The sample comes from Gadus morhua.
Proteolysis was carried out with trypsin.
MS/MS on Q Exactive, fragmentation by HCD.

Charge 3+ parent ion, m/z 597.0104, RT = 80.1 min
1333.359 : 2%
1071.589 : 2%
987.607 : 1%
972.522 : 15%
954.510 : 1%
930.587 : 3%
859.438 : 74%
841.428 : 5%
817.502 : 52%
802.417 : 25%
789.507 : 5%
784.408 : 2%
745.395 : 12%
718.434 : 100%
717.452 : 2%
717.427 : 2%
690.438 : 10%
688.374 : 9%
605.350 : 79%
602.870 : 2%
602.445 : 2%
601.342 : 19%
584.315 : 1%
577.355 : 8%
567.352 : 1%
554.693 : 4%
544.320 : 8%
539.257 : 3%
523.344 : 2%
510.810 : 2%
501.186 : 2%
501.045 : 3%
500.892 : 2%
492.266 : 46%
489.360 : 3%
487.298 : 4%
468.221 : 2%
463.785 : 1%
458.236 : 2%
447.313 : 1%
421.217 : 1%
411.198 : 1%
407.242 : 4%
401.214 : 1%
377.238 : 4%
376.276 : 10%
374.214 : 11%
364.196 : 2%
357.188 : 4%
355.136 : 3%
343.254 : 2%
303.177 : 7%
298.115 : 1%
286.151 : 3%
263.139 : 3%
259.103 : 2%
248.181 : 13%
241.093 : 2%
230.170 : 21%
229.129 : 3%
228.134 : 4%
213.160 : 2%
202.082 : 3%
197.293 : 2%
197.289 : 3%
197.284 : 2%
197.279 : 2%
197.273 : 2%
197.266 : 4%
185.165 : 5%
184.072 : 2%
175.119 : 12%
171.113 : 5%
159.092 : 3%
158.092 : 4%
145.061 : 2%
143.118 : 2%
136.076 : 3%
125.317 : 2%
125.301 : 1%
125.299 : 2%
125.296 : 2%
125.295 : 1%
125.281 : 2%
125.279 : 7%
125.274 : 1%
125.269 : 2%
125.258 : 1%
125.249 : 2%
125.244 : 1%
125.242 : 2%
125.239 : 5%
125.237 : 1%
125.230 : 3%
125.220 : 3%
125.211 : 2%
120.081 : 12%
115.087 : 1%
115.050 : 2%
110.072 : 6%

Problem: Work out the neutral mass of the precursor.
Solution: The calculation (m/z − 1.00728) × 3 returns 1788.009 Da.

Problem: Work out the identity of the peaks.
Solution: y(1) at 175.119, y(3) at 303.177, y(4) at 374.214, y(5) at 487.298, y(6) at 544.320, y(7) at 601.342, y(8) at 688.374, y(9) at 745.395, y(10) at 802.417, y(11) at 859.438, y(12) at 972.522, y(13) at 1071.589, b(1) at 377.238, b(2) at 492.266, b(3) at 605.350, b(4) at 718.434, b(5) at 817.502, b(6) at 930.587, b(7) at 987.607, y(1)-NH3 at 158.092, y(2)-NH3 at 229.129, y(3)-NH3 at 286.151, y(4)-NH3 at 357.188, y(7)-NH3 at 584.315, y(9)-H2O 2+ at 364.196, y(10)-H2O at 784.408, y(11)-H2O at 841.428, y(11)-H2O 2+ at 421.217, y(12)-H2O at 954.510, a(3) at 577.355, a(4) at 690.438, a(5) at 789.507, int. GG at 115.050, int. IG-CO at 143.118, int. GS at 145.061, int. IG at 171.113, int. GGS-H2O at 184.072, int. IV-CO at 185.165, int. GGS at 202.082, int. IV at 213.160, int. IGG at 228.134, int. GGGS at 259.103, F immonium at 120.081, intact tag at 230.170

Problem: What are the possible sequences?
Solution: (tmt)-FDLIVIGGGSGGLAGAR, near certain

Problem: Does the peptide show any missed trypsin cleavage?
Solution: Zero.

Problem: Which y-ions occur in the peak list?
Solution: y1, y3, y4, y5, y6, y7, y8, y9, y10, y11, y12 and y13.